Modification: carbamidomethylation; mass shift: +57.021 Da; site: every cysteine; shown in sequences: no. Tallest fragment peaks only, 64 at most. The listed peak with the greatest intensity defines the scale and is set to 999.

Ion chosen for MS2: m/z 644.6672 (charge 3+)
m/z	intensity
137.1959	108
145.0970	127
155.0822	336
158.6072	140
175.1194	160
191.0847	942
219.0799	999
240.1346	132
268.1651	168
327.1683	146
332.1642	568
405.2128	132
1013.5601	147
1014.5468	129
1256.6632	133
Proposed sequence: M(ox)ALTATATAATHKEITER (fairly confident)
Elemental formula: C80H138N24O29S | Intensity explained: 79% | Bond coverage: 5 of 17 | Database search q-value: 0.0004 | Residues the ladder does not order: M1-A2, T4-A7, T8-I15, T16-E17
Identified fragments: 219.0799 (b2), 191.0847 (a2), 332.1642 (b3), 155.0822 (b2-CH4SO), 268.1651 (b3-CH4SO), 175.1194 (y1), 1256.6632 (y11), 405.2128 (y3)

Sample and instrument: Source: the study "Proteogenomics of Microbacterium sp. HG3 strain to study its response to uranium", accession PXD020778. The material is from Microbacterium sp. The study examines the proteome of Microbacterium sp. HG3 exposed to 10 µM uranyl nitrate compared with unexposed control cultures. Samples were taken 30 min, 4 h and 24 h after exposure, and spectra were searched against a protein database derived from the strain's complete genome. The sample: strain: HG3. Protein digestion was performed with trypsin. Instrument = Q Exactive HF.